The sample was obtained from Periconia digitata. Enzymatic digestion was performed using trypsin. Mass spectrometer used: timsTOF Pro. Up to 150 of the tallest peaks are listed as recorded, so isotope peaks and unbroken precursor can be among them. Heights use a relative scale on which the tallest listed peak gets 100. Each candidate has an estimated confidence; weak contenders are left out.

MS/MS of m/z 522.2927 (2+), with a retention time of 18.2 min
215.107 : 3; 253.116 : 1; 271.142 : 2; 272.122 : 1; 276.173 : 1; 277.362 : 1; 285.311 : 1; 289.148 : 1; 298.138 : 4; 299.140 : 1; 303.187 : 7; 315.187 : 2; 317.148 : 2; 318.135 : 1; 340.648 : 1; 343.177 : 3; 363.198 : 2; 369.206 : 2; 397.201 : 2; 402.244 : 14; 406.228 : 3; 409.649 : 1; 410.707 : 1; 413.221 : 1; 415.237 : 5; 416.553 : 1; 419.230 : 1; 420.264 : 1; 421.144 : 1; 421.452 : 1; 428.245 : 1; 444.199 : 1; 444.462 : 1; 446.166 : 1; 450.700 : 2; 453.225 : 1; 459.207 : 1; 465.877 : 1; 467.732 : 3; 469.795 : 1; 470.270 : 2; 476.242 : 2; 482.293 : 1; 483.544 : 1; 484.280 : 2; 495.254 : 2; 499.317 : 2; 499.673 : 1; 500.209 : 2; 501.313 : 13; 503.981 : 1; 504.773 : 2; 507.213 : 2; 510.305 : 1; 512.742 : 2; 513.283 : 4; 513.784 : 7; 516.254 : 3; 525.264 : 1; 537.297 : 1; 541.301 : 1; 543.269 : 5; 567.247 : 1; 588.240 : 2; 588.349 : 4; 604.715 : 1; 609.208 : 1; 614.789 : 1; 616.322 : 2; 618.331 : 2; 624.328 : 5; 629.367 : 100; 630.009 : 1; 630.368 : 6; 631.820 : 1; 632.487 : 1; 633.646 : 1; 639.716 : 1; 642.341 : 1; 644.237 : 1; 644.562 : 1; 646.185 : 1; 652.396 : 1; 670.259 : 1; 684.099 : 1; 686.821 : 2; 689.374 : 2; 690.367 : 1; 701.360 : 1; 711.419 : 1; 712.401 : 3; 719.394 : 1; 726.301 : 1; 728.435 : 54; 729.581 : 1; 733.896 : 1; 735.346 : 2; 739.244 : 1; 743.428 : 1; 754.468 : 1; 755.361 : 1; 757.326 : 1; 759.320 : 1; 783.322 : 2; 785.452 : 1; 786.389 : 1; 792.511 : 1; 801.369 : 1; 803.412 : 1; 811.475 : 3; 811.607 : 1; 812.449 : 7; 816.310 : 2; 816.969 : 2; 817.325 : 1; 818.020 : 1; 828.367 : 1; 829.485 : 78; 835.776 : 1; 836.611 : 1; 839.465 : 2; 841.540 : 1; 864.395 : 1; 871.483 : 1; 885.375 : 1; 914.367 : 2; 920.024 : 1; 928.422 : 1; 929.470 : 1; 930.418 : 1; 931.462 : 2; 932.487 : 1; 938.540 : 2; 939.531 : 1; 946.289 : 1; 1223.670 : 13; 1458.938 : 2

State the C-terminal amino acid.
That is arginine (R).

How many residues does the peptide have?
9 amino acid residues.

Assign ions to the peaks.
| m/z | ion |
|---|---|
| 402.24 | y3 +VQR |
| 501.31 | y4 +V |
| 629.37 | y5 +Q |
| 315.19 | y5++ |
| 728.44 | y6 +V |
| 829.49 | y7 +T |
| 415.24 | y7++ |
| 543.27 | b5 |
| 642.34 | b6 +V |
| 484.28 | y4-NH3 |
| 711.42 | y6-NH3 |
| 811.48 | y7-H2O |
| 812.45 | y7-NH3 |
| 298.14 | b3-H2O |
| 397.20 | b4-H2O |
| 525.26 | b5-H2O |
| 624.33 | b6-H2O |
| 513.28 | p-H2O++ |
| 513.78 | p-NH3++ |
| 428.25 | VTVQ internal |
| 299.14 | b3-H2O M+1 |
| 630.37 | y5 M+1 |

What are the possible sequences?
DVTVQVVQR [99%]